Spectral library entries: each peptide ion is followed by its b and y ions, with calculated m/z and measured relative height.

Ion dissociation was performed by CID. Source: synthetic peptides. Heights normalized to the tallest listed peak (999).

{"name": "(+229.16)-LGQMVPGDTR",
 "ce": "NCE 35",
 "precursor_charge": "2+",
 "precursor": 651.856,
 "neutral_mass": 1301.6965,
 "mz": [276.1666, 343.2543, 400.2757, 528.3343, 545.2678, 644.3362, 659.3748, 758.4432, 775.3767, 960.4567, 1027.5444, 1128.5920],
 "abundance": [619, 30, 10, 80, 60, 10, 70, 260, 20, 70, 999, 20],
 "label": ["y2", "b1", "b2", "b3", "y5", "y6", "b4", "b5", "y7", "y9", "b8", "b9"]}

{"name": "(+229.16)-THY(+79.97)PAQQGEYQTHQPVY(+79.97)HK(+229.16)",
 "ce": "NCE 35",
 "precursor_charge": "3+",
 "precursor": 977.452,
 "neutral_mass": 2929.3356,
 "mz": [356.1569, 376.2757, 378.6858, 440.2018, 468.2768, 476.7464, 513.3347, 568.2604, 596.7711, 609.3051, 659.8290, 661.2924, 711.3065, 723.8583, 742.8241, 756.3643, 805.3899, 808.3592, 855.4327, 857.3772, 869.9112, 879.3964, 898.4219, 925.9067, 952.4855, 962.4512, 989.9360, 1007.4549, 1026.4805, 1038.4623, 1061.9990, 1080.5441, 1087.9966, 1110.5255, 1135.5135, 1192.5349, 1209.5114, 1217.6030, 1232.0403, 1278.0408, 1300.5697, 1321.5775, 1484.6409, 1609.7726, 1612.6995, 1850.8060],
 "abundance": [20, 160, 30, 20, 90, 20, 130, 30, 10, 150, 180, 90, 210, 80, 40, 180, 160, 70, 160, 50, 300, 180, 240, 160, 999, 170, 330, 100, 20, 30, 300, 30, 20, 310, 40, 50, 80, 60, 40, 70, 70, 130, 50, 20, 20, 30],
 "label": ["b3 2+", "y1", "y3 2+", "b5 2+", "b2", "y5 2+", "y2", "b7 2+", "b8 2+", "y7 2+", "y8 2+", "b9 2+", "b3", "y9 2+", "b10 2+", "y3", "y10 2+", "b4", "y4", "b12 2+", "y11 2+", "b5", "y12 2+", "b13 2+", "y5", "y13 2+", "b14 2+", "b6", "y14 2+", "b15 2+", "y15 2+", "y6", "b16 2+", "y16 2+", "b7", "b8", "b17 2+", "y7", "y17 2+", "b18 2+", "y18 2+", "b9", "b10", "y10", "b11", "b13"]}

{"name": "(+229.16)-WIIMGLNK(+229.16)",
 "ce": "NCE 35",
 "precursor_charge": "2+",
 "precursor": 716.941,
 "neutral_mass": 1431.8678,
 "mz": [376.2757, 396.2360, 416.2495, 490.3187, 509.3200, 529.3336, 603.4027, 642.4177, 660.4242, 773.4581, 791.4647, 830.4796, 904.5488, 943.5637, 1017.6328, 1057.6066],
 "abundance": [999, 20, 480, 300, 20, 559, 360, 539, 929, 360, 589, 220, 799, 260, 490, 310],
 "label": ["y1", "y5 2+", "b1", "y2", "y7 2+", "b2", "y3", "b3", "y4", "b4", "y5", "b5", "y6", "b6", "y7", "b7"]}

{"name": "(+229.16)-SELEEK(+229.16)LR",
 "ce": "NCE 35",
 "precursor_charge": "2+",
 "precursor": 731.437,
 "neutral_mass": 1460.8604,
 "mz": [288.2030, 317.2022, 387.7554, 446.2448, 508.8187, 559.3289, 573.3400, 587.8396, 644.3817, 645.4609, 688.3715, 774.5035, 817.4141, 903.5461, 1016.6302, 1145.6727, 1174.6720, 1287.7560],
 "abundance": [42, 166, 83, 416, 146, 229, 187, 354, 749, 999, 728, 666, 562, 208, 520, 146, 187, 416],
 "label": ["y2", "b1", "y4 2+", "b2", "y6 2+", "b3", "y7 2+", "b6 2+", "b7 2+", "y3", "b4", "y4", "b5", "y5", "y6", "y7", "b6", "b7"]}

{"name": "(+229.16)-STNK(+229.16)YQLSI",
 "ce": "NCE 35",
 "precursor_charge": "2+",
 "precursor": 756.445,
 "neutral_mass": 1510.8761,
 "mz": [317.2022, 418.2499, 445.2790, 526.8107, 532.2928, 590.8400, 647.3820, 690.8980, 889.5507, 980.5978, 1052.6140, 1094.6407, 1180.6726, 1195.6884],
 "abundance": [20, 10, 70, 160, 20, 999, 849, 410, 40, 30, 40, 30, 20, 40],
 "label": ["b1", "b2", "b4 2+", "b5 2+", "b3", "b6 2+", "b7 2+", "b8 2+", "b4", "y6", "b5", "y7", "b6", "y8"]}

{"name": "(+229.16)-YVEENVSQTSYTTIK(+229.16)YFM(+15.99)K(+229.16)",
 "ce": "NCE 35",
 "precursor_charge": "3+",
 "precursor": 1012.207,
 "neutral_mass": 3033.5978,
 "mz": [376.2757, 393.2336, 492.3019, 621.3445, 750.3871, 833.4429, 834.9754, 864.4301, 878.4914, 963.4985, 1036.5605, 1050.5305, 1101.5884, 1143.1162, 1178.5891, 1183.1200, 1190.7008, 1207.6376, 1256.6542, 1330.1719],
 "abundance": [400, 200, 200, 400, 200, 200, 200, 400, 200, 999, 400, 200, 400, 400, 200, 400, 400, 200, 400, 200],
 "label": ["y1", "b1", "b2", "b3", "b4", "y4", "y9 2+", "b5", "y10 2+", "b6", "y13 2+", "b7", "b15 2+", "y15 2+", "b8", "b16 2+", "y5", "y16 2+", "b17 2+", "b18 2+"]}

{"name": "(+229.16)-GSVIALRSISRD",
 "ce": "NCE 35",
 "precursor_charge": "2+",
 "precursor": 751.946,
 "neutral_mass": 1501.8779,
 "mz": [374.2237, 463.8029, 473.2921, 490.2620, 577.2940, 586.3762, 607.3770, 657.4133, 685.4275, 733.3951, 770.4974, 926.5984, 1013.6305, 1213.7466],
 "abundance": [10, 10, 30, 10, 30, 30, 20, 20, 999, 20, 20, 30, 10, 20],
 "label": ["b2", "b7 2+", "b3", "y4", "y5", "b4", "b10 2+", "b5", "b11 2+", "y6", "b6", "b7", "b8", "b10"]}

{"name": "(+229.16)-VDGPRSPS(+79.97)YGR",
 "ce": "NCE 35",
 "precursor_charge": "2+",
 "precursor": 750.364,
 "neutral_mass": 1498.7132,
 "mz": [329.2386, 330.1311, 377.7241, 395.2037, 444.2656, 451.6976, 501.2870, 528.7347, 553.2657, 562.2021, 586.2482, 598.3398, 634.7973, 659.2549, 663.3080, 754.4409, 841.4730, 902.3880, 938.5257, 999.4408, 1056.4623, 1171.4891, 1268.5874, 1325.6089],
 "abundance": [40, 10, 10, 60, 999, 10, 20, 50, 40, 60, 30, 10, 20, 30, 50, 20, 80, 20, 20, 10, 470, 20, 10, 30],
 "label": ["b1", "y5 2+", "b5 2+", "y3", "b2", "y7 2+", "b3", "y9 2+", "b8 2+", "y4", "y10 2+", "b4", "b9 2+", "y5", "b10 2+", "b5", "b6", "y7", "b7", "y8", "y9", "y10", "b9", "b10"]}

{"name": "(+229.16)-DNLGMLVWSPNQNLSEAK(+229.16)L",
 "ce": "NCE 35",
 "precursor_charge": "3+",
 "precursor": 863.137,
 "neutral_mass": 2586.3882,
 "mz": [345.1971, 445.2814, 459.2401, 489.3598, 502.3029, 560.3969, 566.3322, 572.3242, 623.3536, 629.3456, 689.4395, 715.3961, 760.3861, 776.4716, 808.4357, 873.4702, 889.5556, 914.5120, 972.5386, 980.0322, 1003.5985, 1065.0850, 1122.1064, 1158.6179, 1228.6541, 1245.7001, 1342.7528, 1429.7848, 1456.7456, 1615.8641],
 "abundance": [171, 24, 12, 207, 49, 207, 24, 49, 292, 73, 110, 999, 305, 341, 524, 195, 49, 37, 548, 37, 110, 37, 171, 755, 24, 475, 366, 292, 37, 73],
 "label": ["b1", "y6 2+", "b2", "y2", "y7 2+", "y3", "y8 2+", "b3", "y9 2+", "b4", "y4", "y11 2+", "b5", "y5", "y12 2+", "b6", "y6", "y14 2+", "b7", "y15 2+", "y7", "y17 2+", "y18 2+", "b8", "b18 2+", "y9", "y10", "y11", "b11", "y12"]}

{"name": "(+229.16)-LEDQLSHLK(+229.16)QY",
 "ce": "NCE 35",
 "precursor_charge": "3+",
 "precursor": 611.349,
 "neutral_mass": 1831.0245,
 "mz": [310.1397, 343.2543, 390.7445, 459.2740, 472.2969, 502.7899, 526.7823, 559.3320, 583.3243, 587.3238, 623.3613, 667.3976, 680.8748, 715.3824, 745.3961, 761.9533, 780.4817, 828.4664, 915.4985, 917.5406, 1004.5726],
 "abundance": [25, 275, 25, 425, 150, 350, 650, 125, 725, 800, 100, 999, 100, 450, 50, 250, 775, 375, 575, 275, 125],
 "label": ["y2", "b1", "y4 2+", "y5 2+", "b2", "y6 2+", "b7 2+", "y7 2+", "b8 2+", "b3", "y8 2+", "y3", "y9 2+", "b4", "y10 2+", "b9 2+", "y4", "b5", "b6", "y5", "y6"]}

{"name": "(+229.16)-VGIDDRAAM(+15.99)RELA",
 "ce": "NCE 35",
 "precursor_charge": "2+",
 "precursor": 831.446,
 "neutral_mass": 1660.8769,
 "mz": [614.3711, 729.3980, 730.3799, 786.9219, 933.4935, 1048.5204],
 "abundance": [999, 699, 300, 200, 400, 400],
 "label": ["b4", "b5", "b11 2+", "b12 2+", "y8", "y9"]}

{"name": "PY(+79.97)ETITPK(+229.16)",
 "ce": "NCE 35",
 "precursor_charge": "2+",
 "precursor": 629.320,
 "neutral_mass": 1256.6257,
 "mz": [341.0897, 376.2757, 459.2789, 470.1323, 473.3285, 571.1800, 574.3762, 580.7937, 684.2640, 687.4603, 785.3117, 788.5079, 882.3645, 917.5505, 1160.5802],
 "abundance": [150, 270, 10, 320, 999, 260, 839, 130, 340, 150, 200, 130, 30, 120, 10],
 "label": ["b2", "y1", "y6 2+", "b3", "y2", "b4", "y3", "y7 2+", "b5", "y4", "b6", "y5", "b7", "y6", "y7"]}

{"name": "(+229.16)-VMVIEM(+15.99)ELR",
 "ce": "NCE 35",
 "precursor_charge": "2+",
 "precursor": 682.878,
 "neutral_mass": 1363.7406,
 "mz": [288.2030, 329.2386, 559.3475, 801.4742, 1036.5166, 1077.5521],
 "abundance": [999, 333, 333, 666, 333, 666],
 "label": ["y2", "b1", "b3", "b5", "y8", "b7"]}

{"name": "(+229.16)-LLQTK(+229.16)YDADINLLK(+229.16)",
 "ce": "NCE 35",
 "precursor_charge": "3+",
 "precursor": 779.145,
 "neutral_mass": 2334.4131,
 "mz": [343.2543, 376.2757, 456.3383, 489.3598, 521.8549, 584.3969, 602.4438, 603.3865, 660.9000, 685.4446, 696.4186, 716.4868, 753.9321, 810.4741, 825.9952, 829.5709, 867.4955, 876.5190, 924.0376, 940.5483, 944.5978, 980.5796, 997.0903, 1015.6349, 1130.6619, 1293.7252, 1320.7927, 1506.8568],
 "abundance": [70, 120, 50, 120, 80, 50, 80, 70, 679, 20, 80, 150, 999, 150, 40, 330, 290, 70, 130, 70, 50, 100, 180, 320, 30, 30, 10, 20],
 "label": ["b1", "y1", "b2", "y2", "b5 2+", "b3", "y3", "b6 2+", "b7 2+", "b4", "b8 2+", "y4", "b9 2+", "b10 2+", "y10 2+", "y5", "b11 2+", "y11 2+", "b12 2+", "y12 2+", "y6", "b13 2+", "y13 2+", "y7", "y8", "y9", "b7", "b9"]}